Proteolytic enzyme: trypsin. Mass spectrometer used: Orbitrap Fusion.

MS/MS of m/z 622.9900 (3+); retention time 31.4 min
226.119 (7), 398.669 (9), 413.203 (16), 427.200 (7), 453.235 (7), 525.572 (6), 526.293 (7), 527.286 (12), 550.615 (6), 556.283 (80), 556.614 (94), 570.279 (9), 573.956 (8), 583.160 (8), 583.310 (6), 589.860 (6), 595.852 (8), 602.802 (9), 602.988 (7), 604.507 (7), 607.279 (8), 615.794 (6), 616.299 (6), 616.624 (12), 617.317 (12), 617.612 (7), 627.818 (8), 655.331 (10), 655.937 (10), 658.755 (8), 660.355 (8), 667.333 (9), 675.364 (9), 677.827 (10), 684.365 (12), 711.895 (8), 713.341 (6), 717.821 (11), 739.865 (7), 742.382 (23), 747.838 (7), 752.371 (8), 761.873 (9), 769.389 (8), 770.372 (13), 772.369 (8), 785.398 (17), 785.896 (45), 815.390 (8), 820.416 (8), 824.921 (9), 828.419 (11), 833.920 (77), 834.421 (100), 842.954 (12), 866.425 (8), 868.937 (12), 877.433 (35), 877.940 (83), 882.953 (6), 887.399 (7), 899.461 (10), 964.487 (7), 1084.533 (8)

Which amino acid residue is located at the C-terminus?
Lysine (K).

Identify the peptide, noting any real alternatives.
ISPSDLGIWKDEHIEK
Chance of being right: 0.99
Alternatives: none in contention

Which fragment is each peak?
m/z 834.42: y14++ isotope
m/z 556.61: y14+++ isotope
m/z 556.28: y14+++
m/z 833.92: y14++
m/z 877.43: y15++
m/z 785.40: y13++
m/z 413.20: internal PSDL
m/z 770.37: y6+
m/z 617.32: precursor-NH3+++
m/z 684.37: y11++
m/z 868.94: y15-NH3++
m/z 655.33: y5+
m/z 675.36: y11-H2O++
m/z 824.92: y14-H2O++
m/z 627.82: y10++
m/z 1084.53: y8+
m/z 526.29: y4+
m/z 739.87: b13++